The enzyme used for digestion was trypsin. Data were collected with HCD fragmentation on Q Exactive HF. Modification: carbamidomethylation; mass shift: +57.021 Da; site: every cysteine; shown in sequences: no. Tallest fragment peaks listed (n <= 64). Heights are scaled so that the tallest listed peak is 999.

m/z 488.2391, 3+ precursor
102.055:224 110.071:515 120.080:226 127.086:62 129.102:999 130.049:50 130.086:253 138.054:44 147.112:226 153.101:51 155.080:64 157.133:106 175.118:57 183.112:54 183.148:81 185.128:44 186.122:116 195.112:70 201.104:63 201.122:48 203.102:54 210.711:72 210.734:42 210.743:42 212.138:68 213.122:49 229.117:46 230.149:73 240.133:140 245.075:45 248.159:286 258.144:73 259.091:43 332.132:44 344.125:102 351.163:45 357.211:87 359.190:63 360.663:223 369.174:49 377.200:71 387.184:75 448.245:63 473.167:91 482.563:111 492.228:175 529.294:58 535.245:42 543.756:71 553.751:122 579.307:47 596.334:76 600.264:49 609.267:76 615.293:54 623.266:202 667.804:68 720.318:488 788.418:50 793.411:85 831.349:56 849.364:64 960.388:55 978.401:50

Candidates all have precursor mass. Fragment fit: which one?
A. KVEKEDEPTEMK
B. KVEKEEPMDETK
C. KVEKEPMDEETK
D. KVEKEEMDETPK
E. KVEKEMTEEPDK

KVEKEEPMDETK, choice B. The matched b and y ions number 6 for A, 13 for B, 9 for C, 8 for D and 7 for E.

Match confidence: very strong
Ions assigned:
| m/z | ion |
|---|---|
| 147.112 | y1 +K |
| 248.159 | y2 +T |
| 377.200 | y3 +E |
| 492.228 | y4 +D |
| 623.266 | y5 +M |
| 720.318 | y6 +P |
| 360.663 | y6²⁺ |
| 849.364 | y7 +E |
| 978.401 | y8 +E |
| 553.751 | y9²⁺ +K |
| 667.804 | y11²⁺ +VE |
| 357.211 | b3 +KVE |
| 543.756 | b9²⁺ |
| 129.102 | y1-H2O |
| 130.086 | y1-NH3 |
| 230.149 | y2-H2O |
| 359.190 | y3-H2O |
| 831.349 | y7-H2O |
| 960.388 | y8-H2O |
| 609.267 | y10-H2O²⁺ |
| 596.334 | b5-H2O |
| 535.245 | b9-NH3²⁺ |
| 482.563 | parent-NH3³⁺ |
| 201.122 | internal VE-CO |
| 229.117 | internal VE |
| 240.133 | internal EK-H2O |
| 245.075 | internal DE |
| 258.144 | internal EK |
| 259.091 | internal EE |
| 344.125 | internal PMD |
| 369.174 | internal EKE-H2O |
| 387.184 | internal EKE |
| 473.167 | internal EPMD |
| 102.055 | imm(E) |